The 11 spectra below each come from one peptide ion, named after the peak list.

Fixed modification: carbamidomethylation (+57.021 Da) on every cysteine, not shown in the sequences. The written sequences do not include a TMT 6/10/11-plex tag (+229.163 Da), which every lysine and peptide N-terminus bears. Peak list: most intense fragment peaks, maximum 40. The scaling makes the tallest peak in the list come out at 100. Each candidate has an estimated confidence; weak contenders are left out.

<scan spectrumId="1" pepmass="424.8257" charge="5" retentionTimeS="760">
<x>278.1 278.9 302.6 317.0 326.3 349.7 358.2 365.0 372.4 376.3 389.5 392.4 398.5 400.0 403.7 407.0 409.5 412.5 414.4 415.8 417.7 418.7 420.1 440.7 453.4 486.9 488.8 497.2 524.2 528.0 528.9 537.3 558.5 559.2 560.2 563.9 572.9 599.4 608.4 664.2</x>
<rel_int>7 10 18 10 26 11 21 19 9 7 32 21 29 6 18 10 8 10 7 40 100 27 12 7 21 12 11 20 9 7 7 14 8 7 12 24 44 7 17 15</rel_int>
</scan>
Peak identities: y(5) = 664.2; y(8)(2+) +NGH = 486.9; y(9)(2+) +T = 537.3; y(10)(2+) +A = 572.9; y(11)(2+) +A = 608.4; b(5)(2+) = 417.7; b(6)(2+) +A = 453.4; b(7)(2+) +A = 488.8; y(4)-18 = 559.2; y(11)-18(2+) = 599.4
Candidates, best first:
- RTPIHAAATNGHSECLR | 98%
PTMs: only the fixed ones | Share of listed intensity explained: 35% | Measured neutral mass: 2119.092 Da

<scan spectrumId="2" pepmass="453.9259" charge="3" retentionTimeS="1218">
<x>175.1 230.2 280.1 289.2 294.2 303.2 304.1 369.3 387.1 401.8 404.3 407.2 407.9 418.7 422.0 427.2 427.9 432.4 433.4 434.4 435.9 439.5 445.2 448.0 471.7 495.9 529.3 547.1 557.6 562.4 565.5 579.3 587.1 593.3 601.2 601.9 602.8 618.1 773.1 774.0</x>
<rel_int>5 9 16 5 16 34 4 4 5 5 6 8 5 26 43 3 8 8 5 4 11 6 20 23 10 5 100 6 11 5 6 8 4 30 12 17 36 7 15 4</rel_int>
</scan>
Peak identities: y(1) +R = 175.1; y(3) +GA = 303.2; y(5) +ED = 547.1; y(7) +PE = 773.1; y(7)(2+) = 387.1; b(1)(2+) +K = 294.2; b(3)(2+) +PE = 407.2; b(4)(2+) +E = 471.7; b(5)(2+) +D = 529.3; b(6)(2+) +G = 557.6; b(7)(2+) +A = 593.3; p-18(3+) = 448.0; y(7)+i = 774.0
Candidates, best first:
- KPEEDGAR | 99%
PTMs: only the fixed ones | Share of listed intensity explained: 48% | Measured neutral mass: 1358.756 Da

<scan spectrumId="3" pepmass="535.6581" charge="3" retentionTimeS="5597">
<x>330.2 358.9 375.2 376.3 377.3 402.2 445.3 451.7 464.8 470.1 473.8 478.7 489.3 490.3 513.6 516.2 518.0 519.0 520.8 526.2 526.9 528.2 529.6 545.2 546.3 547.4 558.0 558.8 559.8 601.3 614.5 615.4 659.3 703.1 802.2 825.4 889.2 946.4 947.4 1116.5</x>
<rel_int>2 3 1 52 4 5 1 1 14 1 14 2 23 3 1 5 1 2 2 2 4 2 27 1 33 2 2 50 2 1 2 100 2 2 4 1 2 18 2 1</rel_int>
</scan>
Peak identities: y(1) +K = 376.3; y(2) +L = 489.3; y(3) +G = 546.3; y(5)(2+) +GL = 358.9; b(5) = 802.2; b(7) +SG = 946.4; b(7)(2+) = 473.8; b(9)(2+) +LG = 558.8; b(10)(2+) +L = 615.4; b(7)-18(2+) = 464.8; p-18(3+) = 529.6; y(1)+i = 377.3; y(2)+i = 490.3; y(3)+i = 547.4; b(7)+i = 947.4
Candidates, best first:
- VMGWVSGLGLK | 99%
PTMs: only the fixed ones | Share of listed intensity explained: 88% | Measured neutral mass: 1603.952 Da

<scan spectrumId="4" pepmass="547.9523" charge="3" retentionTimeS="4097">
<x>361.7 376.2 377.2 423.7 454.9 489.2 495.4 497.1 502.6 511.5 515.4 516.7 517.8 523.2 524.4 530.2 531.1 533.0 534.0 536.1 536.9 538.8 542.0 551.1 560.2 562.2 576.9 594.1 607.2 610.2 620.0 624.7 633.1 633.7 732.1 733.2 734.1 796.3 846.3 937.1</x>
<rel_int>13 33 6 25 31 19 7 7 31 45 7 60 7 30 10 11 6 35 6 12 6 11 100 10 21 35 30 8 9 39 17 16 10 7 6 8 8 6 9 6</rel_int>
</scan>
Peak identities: y(1) +K = 376.2; y(2) +F = 523.2; y(3) +S = 610.2; y(4) +W = 796.3; b(4) = 732.1; b(5) +N = 846.3; b(5)(2+) = 423.7; b(6)(2+) +W = 516.7; b(7)(2+) +S = 560.2; b(8)(2+) +F = 633.7; b(8)-18(2+) = 624.7; b(3)-18 or b(7)-18(2+) = 551.1; p-18(3+) = 542.0; y(1)+i = 377.2; y(2)+i = 524.4
Candidates, best first:
- SHDYNWSFK | 99%
PTMs: only the fixed ones | Share of listed intensity explained: 50% | Measured neutral mass: 1640.835 Da

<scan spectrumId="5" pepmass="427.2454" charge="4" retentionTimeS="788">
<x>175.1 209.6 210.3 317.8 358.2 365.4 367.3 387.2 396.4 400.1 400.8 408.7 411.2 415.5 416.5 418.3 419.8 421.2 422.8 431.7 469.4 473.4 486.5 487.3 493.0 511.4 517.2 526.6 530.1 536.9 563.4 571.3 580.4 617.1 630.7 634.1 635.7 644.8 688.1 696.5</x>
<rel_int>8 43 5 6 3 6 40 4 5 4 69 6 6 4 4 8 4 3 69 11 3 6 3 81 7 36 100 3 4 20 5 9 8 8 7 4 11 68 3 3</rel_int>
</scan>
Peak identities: y(1) +R = 175.1; y(3) +SR = 418.3; y(3)(2+) = 209.6; y(5)(2+) +SE = 317.8; y(6)(2+) +V = 367.3; y(7)(2+) +E = 431.7; b(5)(2+) = 487.3; b(6)(2+) +V = 536.9; b(7)(2+) +S = 580.4; b(8)(2+) +E = 644.8; b(10)(3+) +SR = 511.4; b(7)-18(2+) = 571.3; b(8)-18(2+) = 635.7
Candidates, best first:
- AAKDEVSESRR | 99%
PTMs: only the fixed ones | Share of listed intensity explained: 50% | Measured neutral mass: 1704.952 Da

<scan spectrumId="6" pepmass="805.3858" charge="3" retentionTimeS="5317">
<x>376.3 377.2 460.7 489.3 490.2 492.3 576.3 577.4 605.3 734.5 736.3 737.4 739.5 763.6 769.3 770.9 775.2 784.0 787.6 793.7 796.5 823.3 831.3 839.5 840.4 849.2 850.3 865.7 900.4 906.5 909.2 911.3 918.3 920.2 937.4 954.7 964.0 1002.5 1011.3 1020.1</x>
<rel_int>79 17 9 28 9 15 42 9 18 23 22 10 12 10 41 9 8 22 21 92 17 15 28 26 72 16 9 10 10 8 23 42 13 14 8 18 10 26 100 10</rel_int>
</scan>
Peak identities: y(1) +K = 376.3; y(2) +L = 489.3; y(3) +S = 576.3; y(4) +C = 736.3; y(5) +S = 823.3; y(6) +N = 937.4; y(16)(2+) = 1011.3; b(2) +YV = 492.3; b(3) +L = 605.3; b(4) +E = 734.5; b(6) +DG = 906.5; b(11)(2+) = 739.5; b(12)(2+) +N = 796.5; b(16)(2+) = 1020.1; y(12)-17(2+) = 775.2; y(16)-18(2+) = 1002.5; y(1)+i = 377.2; y(2)+i = 490.2; y(4)+i = 737.4
Candidates, best first:
- YVLEDGPDDDENSCSLK | 99%
PTMs: only the fixed ones | Share of listed intensity explained: 48% | Measured neutral mass: 2413.136 Da

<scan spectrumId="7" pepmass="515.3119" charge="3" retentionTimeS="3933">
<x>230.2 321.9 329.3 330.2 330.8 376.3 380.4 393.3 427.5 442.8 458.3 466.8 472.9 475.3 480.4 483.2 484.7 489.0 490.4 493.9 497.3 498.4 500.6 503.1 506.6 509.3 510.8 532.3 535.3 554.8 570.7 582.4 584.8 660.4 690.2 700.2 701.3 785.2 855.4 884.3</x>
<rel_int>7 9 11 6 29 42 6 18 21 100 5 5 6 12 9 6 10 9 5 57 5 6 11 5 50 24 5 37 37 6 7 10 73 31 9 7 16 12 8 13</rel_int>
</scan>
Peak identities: y(1) +K = 376.3; y(2) +V = 475.3; y(3) +G = 532.3; y(4) +Q = 660.4; y(4)(2+) = 330.8; y(5)(2+) +V = 380.4; y(7)(2+) +NA = 472.9; b(5) = 785.2; b(5)(2+) = 393.3; b(6) +V = 884.3; b(6)(2+) = 442.8; b(7)(2+) +Q = 506.6; b(8)(2+) +G = 535.3; b(9)(2+) +V = 584.8; y(2)-17 = 458.3; p-18(3+) = 509.3
Candidates, best first:
- EIQNAVQGVK | 99%
PTMs: only the fixed ones | Share of listed intensity explained: 66% | Measured neutral mass: 1542.914 Da

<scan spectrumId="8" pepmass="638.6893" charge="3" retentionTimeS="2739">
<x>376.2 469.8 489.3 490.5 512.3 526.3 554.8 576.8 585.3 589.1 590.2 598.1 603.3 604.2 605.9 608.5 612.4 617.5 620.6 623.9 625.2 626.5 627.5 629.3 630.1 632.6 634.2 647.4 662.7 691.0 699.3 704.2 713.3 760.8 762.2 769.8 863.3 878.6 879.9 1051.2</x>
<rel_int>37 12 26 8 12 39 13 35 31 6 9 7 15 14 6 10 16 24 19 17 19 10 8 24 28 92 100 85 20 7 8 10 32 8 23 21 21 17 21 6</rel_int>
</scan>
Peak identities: y(1) +K = 376.2; y(2) +L = 489.3; y(3) +T = 590.2; y(4) +G = 647.4; y(5) +D = 762.2; y(6) +T = 863.3; b(6)(2+) = 469.8; b(7)(2+) +L = 526.3; b(8)(2+) +T = 576.8; b(9)(2+) +D = 634.2; b(10)(2+) +G = 662.7; b(11)(2+) +T = 713.3; b(12)(2+) +L = 769.8; y(4)-18 = 629.3; b(3)-17 = 603.3; b(12)-18(2+) = 760.8; p-18(3+) = 632.6
Candidates, best first:
- RFSGCTLTDGTLK | 99%
PTMs: only the fixed ones | Share of listed intensity explained: 66% | Measured neutral mass: 1913.046 Da

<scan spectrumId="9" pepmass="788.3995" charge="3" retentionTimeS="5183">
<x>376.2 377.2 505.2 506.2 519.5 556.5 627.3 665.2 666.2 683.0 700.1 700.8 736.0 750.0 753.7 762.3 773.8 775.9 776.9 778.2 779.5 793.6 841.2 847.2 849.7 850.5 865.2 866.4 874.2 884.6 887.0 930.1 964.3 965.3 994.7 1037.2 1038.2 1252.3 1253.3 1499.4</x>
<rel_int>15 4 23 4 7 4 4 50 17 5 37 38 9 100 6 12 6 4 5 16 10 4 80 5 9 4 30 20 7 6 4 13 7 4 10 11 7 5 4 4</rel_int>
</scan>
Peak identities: y(1) +K = 376.2; y(2) +E = 505.2; y(3) +C = 665.2; y(4) +L = 778.2; y(5) +S = 865.2; y(6) +V = 964.3; y(7)(2+) +F = 556.5; b(6) = 874.2; b(7) +Y = 1037.2; b(9) +SQ = 1252.3; b(10)(2+) +F = 700.8; b(11)(2+) +V = 750.0; b(13)(2+) +SL = 849.7; y(5)-18 = 847.2; b(13)-18(2+) = 841.2; b(14)(2+) or y(14)-17(2+) = 930.1; b(15)(2+) or y(15)-17(2+) = 994.7; y(1)+i = 377.2; y(2)+i = 506.2; y(3)+i = 666.2; y(6)+i = 965.3; b(7)+i = 1038.2; b(9)+i = 1253.3
Candidates, best first:
- EEGSELYSQFVSLCEK | 99%
PTMs: only the fixed ones | Share of listed intensity explained: 76% | Measured neutral mass: 2362.177 Da

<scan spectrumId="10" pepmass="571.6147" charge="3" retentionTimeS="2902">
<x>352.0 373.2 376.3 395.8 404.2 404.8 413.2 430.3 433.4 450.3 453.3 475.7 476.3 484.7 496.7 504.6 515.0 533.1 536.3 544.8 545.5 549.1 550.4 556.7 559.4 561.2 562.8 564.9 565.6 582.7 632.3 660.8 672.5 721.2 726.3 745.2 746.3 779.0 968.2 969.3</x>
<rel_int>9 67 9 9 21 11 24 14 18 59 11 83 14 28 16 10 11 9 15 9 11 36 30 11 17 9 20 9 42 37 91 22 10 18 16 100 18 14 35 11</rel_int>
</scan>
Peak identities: y(5) = 549.1; y(7) +PV = 745.2; y(7)(2+) = 373.2; y(8)(2+) +C = 453.3; y(9)(2+) +S = 496.7; y(10)(2+) +E = 561.2; b(4) = 721.2; b(6) +SC = 968.2; b(6)(2+) = 484.7; b(7)(2+) +P = 533.1; b(8)(2+) +V = 582.7; b(9)(2+) +V = 632.3; b(10)(2+) +G = 660.8; b(11)(2+) +M = 726.3; b(6)-18(2+) = 475.7; p-18(3+) = 565.6; y(7)+i = 746.3; b(6)+i = 969.3
Candidates, best first:
- FQSESCPVVGMSR | 99%
PTMs: only the fixed ones | Share of listed intensity explained: 65% | Measured neutral mass: 1711.822 Da

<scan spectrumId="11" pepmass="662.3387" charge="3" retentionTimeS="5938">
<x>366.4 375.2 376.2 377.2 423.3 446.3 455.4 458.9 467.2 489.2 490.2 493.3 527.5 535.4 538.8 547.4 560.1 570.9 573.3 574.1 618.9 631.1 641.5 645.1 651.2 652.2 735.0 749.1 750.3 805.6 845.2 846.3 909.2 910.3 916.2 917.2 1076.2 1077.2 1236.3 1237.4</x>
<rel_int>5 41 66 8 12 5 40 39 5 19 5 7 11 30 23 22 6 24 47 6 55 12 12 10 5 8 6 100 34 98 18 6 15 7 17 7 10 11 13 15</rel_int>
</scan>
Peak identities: y(1) +K = 376.2; y(2) +L = 489.2; y(3) +Y = 652.2; y(4) +P = 749.1; y(4)(2+) = 375.2; y(5) +C = 909.2; y(5)(2+) = 455.4; y(6)(2+) +C = 535.4; y(7)(2+) +A = 570.9; b(4) = 560.1; b(6) +VW = 845.2; b(6)(2+) = 423.3; b(7) +A = 916.2; b(7)(2+) = 458.9; b(8) +C = 1076.2; b(8)(2+) = 538.8; b(9) +C = 1236.3; b(9)(2+) = 618.9; b(12)(2+) +PYL = 805.6; a(5) = 631.1; y(1)+i = 377.2; y(2)+i = 490.2; b(6)+i = 846.3; y(5)+i = 910.3; b(7)+i = 917.2
Candidates, best first:
- DSAGVWACCPYLK | 99%
PTMs: only the fixed ones | Share of listed intensity explained: 77% | Measured neutral mass: 1983.994 Da

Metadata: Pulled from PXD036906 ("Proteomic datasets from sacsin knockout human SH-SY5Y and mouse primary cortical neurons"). Derived from Mus musculus. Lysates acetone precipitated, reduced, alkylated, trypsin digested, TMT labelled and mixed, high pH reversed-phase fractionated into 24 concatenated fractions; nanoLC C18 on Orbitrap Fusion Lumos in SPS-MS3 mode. Proteins were digested with trypsin. Note that fragmentation was by CID. Fragment tolerance: 0.5 m/z.